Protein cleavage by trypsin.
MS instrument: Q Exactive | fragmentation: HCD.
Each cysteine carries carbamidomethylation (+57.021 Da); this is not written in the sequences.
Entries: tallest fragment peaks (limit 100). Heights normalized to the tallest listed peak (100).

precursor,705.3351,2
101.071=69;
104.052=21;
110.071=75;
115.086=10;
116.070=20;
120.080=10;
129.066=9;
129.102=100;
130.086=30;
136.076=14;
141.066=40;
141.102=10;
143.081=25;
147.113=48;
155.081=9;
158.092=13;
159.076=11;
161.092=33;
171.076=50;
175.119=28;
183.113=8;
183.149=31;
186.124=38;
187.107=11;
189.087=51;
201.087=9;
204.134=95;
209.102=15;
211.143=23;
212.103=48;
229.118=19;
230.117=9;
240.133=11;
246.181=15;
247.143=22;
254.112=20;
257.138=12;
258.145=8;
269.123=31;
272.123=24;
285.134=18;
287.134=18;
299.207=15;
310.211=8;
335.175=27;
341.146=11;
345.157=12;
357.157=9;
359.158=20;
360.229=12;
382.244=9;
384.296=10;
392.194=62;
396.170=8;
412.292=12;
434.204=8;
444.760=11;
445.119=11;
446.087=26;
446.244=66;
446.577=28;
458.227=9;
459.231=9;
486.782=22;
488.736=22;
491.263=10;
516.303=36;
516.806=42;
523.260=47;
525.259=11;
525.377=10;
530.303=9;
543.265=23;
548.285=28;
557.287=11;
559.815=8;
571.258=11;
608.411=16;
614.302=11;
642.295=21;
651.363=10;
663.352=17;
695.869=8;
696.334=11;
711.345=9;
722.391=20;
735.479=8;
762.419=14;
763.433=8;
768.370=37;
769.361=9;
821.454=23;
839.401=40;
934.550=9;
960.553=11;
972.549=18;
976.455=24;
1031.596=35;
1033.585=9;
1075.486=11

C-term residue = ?
Residue: lysine (K).

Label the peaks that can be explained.
y1 +K: 147.113
y2 +G: 204.134
y3 +M: 335.175
y4 +G: 392.194
y5 +V: 491.263
y6 +G: 548.285
y7 +Y: 711.345
y8 +G: 768.370
y9 +A: 839.401
y10 +H: 976.455
y10 2+: 488.736
b2 +GT: 159.076
b3 +Q: 287.134
b4 +F: 434.204
b5 +H: 571.258
b6 +A: 642.295
b11: 1075.486
y1-H2O: 129.102
y1-NH3: 130.086
y2-H2O: 186.124
y2-NH3: 187.107
b2-H2O: 141.066
b3-H2O: 269.123
a5: 543.265
a6: 614.302
precursor-H2O 2+: 696.334
internal-GVGM: 345.157
imm Q: 101.071
imm M: 104.052
imm H: 110.071
imm F: 120.080
imm Y: 136.076

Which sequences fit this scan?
{"GTQFHAGYGVGMGK": "high"}

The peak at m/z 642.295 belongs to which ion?
At m/z 642.295: b6, corresponding to the first 6 residues (GTQFHA), charge 1+.